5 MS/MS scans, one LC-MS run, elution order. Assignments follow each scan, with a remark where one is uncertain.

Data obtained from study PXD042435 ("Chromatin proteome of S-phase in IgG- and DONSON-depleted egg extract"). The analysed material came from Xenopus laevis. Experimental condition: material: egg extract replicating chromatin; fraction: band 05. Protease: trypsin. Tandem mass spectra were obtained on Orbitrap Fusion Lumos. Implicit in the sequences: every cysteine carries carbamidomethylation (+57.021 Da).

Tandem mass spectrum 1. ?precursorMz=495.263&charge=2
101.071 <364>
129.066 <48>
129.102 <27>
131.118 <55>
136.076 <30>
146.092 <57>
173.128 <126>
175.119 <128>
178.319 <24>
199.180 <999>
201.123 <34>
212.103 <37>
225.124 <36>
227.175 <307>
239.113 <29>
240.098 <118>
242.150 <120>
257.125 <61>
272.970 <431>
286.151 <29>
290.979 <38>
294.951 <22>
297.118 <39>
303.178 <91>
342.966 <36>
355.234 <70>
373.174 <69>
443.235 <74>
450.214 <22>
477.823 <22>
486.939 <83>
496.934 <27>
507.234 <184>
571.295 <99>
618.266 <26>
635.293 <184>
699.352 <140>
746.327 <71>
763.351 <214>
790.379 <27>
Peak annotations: 175.119: y1 +R, 303.178: y2 +Q, 450.214: y3 +M[Oxidation], 507.234: y4 +G, 635.293: y5 +Q, 763.351: y6 +Q, 227.175: b2 +LL, 355.234: b3 +Q, 286.151: y2-NH3, 443.235: y4-CH4SO, 571.295: y5-CH4SO, 618.266: y5-NH3, 699.352: y6-CH4SO, 746.327: y6-NH3, 199.180: a2, 242.150: int. LQ, 257.125: int. QQ, 101.071: imm Q
Suggested sequence: LLQQGM[Oxidation]QR
Posterior probability: 0.98
Theoretical neutral mass: 988.5124 Da
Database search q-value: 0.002

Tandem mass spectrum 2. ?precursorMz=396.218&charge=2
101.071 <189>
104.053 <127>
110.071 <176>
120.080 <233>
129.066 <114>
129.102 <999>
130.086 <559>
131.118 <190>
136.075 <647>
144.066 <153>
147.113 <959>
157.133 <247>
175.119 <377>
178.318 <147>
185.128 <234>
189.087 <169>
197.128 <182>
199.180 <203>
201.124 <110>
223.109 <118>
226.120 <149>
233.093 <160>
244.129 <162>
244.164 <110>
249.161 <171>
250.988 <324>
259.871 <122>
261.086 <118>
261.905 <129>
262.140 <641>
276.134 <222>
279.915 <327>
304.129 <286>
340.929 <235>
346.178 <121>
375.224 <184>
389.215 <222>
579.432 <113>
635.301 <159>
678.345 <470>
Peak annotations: none made
Suggested sequence: unidentified

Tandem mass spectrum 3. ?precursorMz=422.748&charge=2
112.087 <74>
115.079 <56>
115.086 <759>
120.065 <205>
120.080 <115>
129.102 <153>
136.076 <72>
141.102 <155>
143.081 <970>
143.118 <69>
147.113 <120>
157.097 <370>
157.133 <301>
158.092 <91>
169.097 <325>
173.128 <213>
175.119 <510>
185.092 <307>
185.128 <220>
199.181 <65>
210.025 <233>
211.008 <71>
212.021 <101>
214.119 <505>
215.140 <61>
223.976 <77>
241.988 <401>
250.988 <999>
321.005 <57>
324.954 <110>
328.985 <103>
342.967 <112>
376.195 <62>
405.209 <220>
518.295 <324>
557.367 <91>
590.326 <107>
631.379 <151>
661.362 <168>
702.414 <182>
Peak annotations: 175.119: y1 +R, 405.209: y3 +TE, 518.295: y4 +L, 631.379: y5 +L, 702.414: y6 +A, 143.081: b2 +AA, 214.119: b3 +A, 158.092: y1-NH3, 115.086: a2, 112.087: imm R-NH3
Suggested sequence: AAALLTER
Posterior probability: 0.85
Also possible: none of these 0.15
Theoretical neutral mass: 843.4814 Da
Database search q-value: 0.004

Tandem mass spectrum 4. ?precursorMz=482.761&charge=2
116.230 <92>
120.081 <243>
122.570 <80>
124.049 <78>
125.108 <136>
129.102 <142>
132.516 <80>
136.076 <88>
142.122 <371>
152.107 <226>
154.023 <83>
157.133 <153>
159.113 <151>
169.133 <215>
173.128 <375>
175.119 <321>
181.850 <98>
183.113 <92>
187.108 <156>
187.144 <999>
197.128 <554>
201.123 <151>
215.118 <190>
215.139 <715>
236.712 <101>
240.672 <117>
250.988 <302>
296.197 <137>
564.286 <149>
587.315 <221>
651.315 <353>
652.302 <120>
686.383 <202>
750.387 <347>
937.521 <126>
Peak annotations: 175.119: y1 +R, 564.286: y4 +LM[Oxidation]E, 651.315: y5 +S, 750.387: y6 +V, 215.139: b2 +LT, 587.315: y5-CH4SO, 686.383: y6-CH4SO, 197.128: b2-H2O, 296.197: b3-H2O, 187.144: a2, 159.113: int. VS-CO, 173.128: int. TV-CO, 183.113: int. TV-H2O, 187.108: int. VS, 201.123: int. TV
Suggested sequence: LTVSLM[Oxidation]ER
Posterior probability: 0.80
Also possible: none of these 0.20

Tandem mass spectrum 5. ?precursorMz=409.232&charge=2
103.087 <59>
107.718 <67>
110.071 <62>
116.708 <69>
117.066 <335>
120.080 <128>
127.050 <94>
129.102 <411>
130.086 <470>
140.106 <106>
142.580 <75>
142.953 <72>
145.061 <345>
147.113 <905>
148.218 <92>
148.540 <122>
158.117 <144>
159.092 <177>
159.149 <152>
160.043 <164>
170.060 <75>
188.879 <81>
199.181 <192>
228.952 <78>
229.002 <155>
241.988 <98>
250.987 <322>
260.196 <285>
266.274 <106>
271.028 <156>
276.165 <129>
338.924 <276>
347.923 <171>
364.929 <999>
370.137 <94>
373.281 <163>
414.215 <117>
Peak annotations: 147.113: y1 +K, 260.196: y2 +I, 373.281: y3 +L, 145.061: b2 +GS, 129.102: y1-H2O, 130.086: y1-NH3, 127.050: b2-H2O, 117.066: a2, 414.215: int. NWL, 159.092: imm W
Suggested sequence: GSNWLIK
Posterior probability: 0.45
Also possible: none of these 0.55